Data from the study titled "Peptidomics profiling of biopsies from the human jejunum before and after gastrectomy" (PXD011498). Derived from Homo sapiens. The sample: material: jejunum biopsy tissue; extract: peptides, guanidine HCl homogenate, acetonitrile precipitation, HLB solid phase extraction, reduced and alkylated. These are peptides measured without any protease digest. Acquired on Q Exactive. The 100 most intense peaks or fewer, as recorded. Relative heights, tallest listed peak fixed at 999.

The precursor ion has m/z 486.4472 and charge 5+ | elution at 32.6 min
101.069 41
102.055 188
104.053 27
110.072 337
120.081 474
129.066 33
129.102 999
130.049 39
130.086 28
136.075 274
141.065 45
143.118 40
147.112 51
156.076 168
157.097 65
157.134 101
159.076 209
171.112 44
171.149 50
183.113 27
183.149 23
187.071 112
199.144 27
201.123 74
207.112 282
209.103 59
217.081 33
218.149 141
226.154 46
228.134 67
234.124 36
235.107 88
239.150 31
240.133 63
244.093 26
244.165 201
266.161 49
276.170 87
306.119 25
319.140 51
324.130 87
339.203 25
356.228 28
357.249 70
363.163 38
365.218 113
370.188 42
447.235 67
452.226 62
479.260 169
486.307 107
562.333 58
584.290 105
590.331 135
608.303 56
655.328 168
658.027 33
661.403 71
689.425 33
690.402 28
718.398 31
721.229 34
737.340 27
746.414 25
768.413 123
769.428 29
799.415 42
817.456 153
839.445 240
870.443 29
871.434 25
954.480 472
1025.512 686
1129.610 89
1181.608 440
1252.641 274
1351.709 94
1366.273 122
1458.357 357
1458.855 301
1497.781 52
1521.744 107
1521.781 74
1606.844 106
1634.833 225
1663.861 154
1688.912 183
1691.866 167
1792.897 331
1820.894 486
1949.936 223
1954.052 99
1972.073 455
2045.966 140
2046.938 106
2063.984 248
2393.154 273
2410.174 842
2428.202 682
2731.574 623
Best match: DAHKSEVAHRFKDLGEENFKA (secure)
Molecular formula: C106H162N32O34; Theoretical neutral mass: 2427.1931 Da; Intensity explained: 33%; Protein match: Albumin (ALB, P02768); Location: 25-45; Precursor neutral mass: 2427.200 Da; Residues whose order the peaks leave open: D1-A2, S5-D13, K20-A21
Explained peaks:
218.149	y2
365.218	y3
183.113	y3²⁺
479.260	y4
240.133	y4²⁺
608.303	y5
737.340	y6
187.071	b2
324.130	b3
452.226	b4
1521.744	b13
1634.833	b14
1691.866	b15
1820.894	b16
1949.936	b17
2063.984	b18
201.123	y2-NH3
306.119	b3-H2O
2045.966	b18-H2O
2046.938	b18-NH3
159.076	a2
1606.844	a14
1663.861	a15
1792.897	a16
2428.202	parent
102.055	immonium E
110.072	immonium H
120.081	immonium F